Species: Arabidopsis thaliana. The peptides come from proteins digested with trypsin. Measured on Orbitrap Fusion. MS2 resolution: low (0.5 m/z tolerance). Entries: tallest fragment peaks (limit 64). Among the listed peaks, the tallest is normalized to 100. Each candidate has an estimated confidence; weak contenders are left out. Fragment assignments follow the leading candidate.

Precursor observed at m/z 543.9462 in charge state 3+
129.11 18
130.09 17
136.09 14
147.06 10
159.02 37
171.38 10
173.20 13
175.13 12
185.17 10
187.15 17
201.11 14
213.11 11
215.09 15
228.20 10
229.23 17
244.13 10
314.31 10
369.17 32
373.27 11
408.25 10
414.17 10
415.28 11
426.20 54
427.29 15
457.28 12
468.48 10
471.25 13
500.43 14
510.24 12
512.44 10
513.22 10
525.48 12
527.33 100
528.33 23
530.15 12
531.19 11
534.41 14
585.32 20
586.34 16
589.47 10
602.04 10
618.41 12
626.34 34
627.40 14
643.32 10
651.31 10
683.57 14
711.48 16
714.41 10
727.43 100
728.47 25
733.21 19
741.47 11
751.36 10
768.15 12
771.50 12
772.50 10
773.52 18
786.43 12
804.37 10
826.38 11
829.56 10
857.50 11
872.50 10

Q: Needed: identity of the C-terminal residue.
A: R = arginine.

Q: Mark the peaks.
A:
* 527.33 = y5
* 727.43 = y7
* 426.20 = y4
* 159.02 = immonium W
* 626.34 = y6
* 369.17 = y3
* 528.33 = y5 iso1
* 187.15 = b2
* 427.29 = y4 iso1
* 627.40 = y6 iso1
* 457.28 = y9^2
* 175.13 = y1
* 510.24 = y5-17
* 373.27 = b3
* 826.38 = y8
* 804.37 = b7
* 408.25 = y4-18

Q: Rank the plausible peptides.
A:
* VSWTENSVTVTGPPR (99%)

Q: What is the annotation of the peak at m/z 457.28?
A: The peak at m/z 457.28 comes from y9^2, that is, the last 9 residues (SVTVTGPPR), charge 2+.

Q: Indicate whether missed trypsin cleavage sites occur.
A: No site was missed.